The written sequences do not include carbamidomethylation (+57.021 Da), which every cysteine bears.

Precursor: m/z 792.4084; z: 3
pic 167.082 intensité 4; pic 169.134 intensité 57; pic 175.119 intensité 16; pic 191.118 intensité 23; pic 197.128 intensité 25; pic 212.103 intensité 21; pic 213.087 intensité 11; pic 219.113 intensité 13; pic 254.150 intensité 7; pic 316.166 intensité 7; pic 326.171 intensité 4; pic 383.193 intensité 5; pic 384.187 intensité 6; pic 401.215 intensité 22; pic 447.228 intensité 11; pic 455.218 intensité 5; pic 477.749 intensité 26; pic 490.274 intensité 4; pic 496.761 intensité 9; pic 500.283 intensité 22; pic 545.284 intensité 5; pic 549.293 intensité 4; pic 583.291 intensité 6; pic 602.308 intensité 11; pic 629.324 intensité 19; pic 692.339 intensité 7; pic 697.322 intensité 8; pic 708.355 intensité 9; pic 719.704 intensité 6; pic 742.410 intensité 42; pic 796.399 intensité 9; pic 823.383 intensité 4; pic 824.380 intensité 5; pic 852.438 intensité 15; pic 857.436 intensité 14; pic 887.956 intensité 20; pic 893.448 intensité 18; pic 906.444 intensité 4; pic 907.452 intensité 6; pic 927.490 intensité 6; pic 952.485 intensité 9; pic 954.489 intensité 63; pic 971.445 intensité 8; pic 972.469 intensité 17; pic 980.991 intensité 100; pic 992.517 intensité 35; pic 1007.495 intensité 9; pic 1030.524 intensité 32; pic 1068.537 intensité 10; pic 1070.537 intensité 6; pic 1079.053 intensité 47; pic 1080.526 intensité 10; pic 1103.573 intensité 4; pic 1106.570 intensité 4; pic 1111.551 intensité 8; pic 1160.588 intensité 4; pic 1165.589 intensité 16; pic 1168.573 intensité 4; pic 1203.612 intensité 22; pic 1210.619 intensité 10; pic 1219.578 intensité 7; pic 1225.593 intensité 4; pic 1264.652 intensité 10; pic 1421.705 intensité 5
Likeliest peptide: FAPVGEAPRADVPNPDLEVPER
Confidence: secure, 99%
Modifications: none; Elemental formula: C105H163N29O34; Calculated monoisotopic mass: 2374.1917 Da; Mass error: +4.9 ppm; Share of listed intensity explained: 75%; Bonds covered: 16 of 21; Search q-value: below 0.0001; Protein: Pyridoxamine 5'-phosphate oxidase N-terminal domain-containing protein (FRAAL2441, Q0RN06)
Peak assignments: 980.99 is y18^2, 954.49 is y8, 169.13 is int(PV-CO), 1079.05 is y20^2, 742.41 is y6, 1030.52 is y19^2, 477.75 is y8^2, 197.13 is int(PV), 191.12 is a2, 500.28 is y4, 401.22 is y3, 212.10 is int(PN), 887.96 is y16^2, 629.32 is y5, 972.47 is y18-NH3^2, 175.12 is y1, 1165.59 is y10, 852.44 is y15^2, 857.44 is y7, 219.11 is b2, 213.09 is int(PD), 1210.62 is b12, 1068.54 is y9, 1264.65 is y11, 952.49 is y17^2, 1111.55 is b11, 254.15 is int(PVG), 316.17 is b3, 583.29 is y10^2, 384.19 is y3-NH3, 719.70 is y20^3, 1070.54 is y20-NH3^2, 383.19 is int(PVGE), 1421.71 is b14, 326.17 is int(PDL)

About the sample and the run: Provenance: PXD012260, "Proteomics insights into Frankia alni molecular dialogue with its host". The sample was taken from Frankia alni ACN14a. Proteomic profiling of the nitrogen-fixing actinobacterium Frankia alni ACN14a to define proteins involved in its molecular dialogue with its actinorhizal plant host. Experimental condition: strain: ACN14a. The proteins had been digested by trypsin. Source instrument: Q Exactive.